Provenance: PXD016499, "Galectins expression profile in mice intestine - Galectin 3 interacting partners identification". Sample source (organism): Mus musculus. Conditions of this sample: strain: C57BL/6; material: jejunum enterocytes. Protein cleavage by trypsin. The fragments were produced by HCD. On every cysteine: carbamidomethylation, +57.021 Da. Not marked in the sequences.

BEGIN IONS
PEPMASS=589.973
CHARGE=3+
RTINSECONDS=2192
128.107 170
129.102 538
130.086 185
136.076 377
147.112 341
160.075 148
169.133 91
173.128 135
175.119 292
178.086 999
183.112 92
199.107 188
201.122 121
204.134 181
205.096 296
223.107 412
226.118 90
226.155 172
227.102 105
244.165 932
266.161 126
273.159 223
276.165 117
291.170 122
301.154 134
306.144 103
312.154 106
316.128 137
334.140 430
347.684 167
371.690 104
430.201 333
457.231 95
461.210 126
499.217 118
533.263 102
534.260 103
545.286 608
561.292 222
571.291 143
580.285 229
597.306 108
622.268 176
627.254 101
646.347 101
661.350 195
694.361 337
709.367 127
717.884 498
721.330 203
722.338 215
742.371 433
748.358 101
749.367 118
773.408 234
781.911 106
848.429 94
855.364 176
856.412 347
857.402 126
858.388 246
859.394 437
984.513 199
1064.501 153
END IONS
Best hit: (ac)-YQLSIHKNPNASEPK (0.80)
Neutral mass: 1766.897 Da
What each peak is:
y1	147.112
y2	244.165
y7	742.371
y7^2+	371.690
y8	856.412
y9	984.513
y10^2+	561.292
y12^2+	661.350
y13^2+	717.884
y14^2+	781.911
b2	334.140
b4	534.260
y1-18	129.102
y1-17	130.086
y2-18	226.155
y13-17^2+	709.367
y14-17^2+	773.408
b2-18	316.128
b3-17	430.201
a1	178.086
a2	306.144
int(LS-28)	173.128
int(LS-18)	183.112
int(EP-28)	199.107
int(LS)	201.122
int(EP)	227.102
int(HK)	266.161
int(PNASE)	499.217
imm Y	136.076